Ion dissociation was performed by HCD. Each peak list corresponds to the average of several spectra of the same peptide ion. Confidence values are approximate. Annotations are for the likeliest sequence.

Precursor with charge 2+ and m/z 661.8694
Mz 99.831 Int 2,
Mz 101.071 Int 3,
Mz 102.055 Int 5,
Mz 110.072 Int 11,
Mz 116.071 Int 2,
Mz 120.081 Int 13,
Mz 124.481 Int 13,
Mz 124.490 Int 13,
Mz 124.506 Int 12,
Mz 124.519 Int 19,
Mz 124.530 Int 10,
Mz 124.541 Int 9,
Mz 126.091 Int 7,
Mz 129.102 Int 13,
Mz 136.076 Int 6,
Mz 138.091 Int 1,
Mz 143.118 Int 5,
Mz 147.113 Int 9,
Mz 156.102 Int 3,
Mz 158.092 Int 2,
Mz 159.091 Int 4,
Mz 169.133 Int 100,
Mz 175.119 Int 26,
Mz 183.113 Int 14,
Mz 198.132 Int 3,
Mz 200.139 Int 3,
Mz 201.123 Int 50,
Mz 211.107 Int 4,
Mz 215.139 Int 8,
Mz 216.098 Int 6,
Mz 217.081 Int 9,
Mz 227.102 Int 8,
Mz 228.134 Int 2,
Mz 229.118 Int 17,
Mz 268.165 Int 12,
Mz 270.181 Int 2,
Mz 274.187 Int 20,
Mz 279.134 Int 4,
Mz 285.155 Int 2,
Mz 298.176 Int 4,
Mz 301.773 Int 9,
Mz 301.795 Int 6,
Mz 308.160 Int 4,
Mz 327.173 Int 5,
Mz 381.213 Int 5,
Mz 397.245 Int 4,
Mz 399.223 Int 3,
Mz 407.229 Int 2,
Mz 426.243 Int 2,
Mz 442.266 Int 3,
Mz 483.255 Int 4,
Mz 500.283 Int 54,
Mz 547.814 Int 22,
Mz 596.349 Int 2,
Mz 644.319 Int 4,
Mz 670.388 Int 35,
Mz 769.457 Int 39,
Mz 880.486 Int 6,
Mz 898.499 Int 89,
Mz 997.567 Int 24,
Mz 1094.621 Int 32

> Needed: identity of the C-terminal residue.
Arginine (R).

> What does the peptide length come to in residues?
Residues: 11.

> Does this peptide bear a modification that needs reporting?
Reportable modification: yes; acetylation on K7.

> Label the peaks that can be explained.
a1 = 102.055, Imm-K(ac)-NH3 = 126.091, Imm-K(ac) = 143.118, y1-NH3 = 158.092, y1 = 175.119, a2 = 201.123, b2-H2O = 211.107, internal PE = 227.102, b2 = 229.118, internal K[Acetyl]P = 268.165, internal VK[Acetyl] = 270.181, y2 = 274.187, a3 = 298.176, b3-H2O = 308.160, internal EVK[Acetyl]-H2O = 381.213, internal EVK[Acetyl] = 399.223, b4-H2O = 407.229, y4-NH3 = 483.255, y4 = 500.283, y9²⁺ = 547.814, y5 = 670.388, y6 = 769.457, y7-H2O = 880.486, y7 = 898.499, y8 = 997.567, y9 = 1094.621

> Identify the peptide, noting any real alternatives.
EVPVEVK[Acetyl]PEVR, 99%

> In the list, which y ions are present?
y1, y2, y4, y5, y6, y7, y8 and y9.

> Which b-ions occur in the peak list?
b2.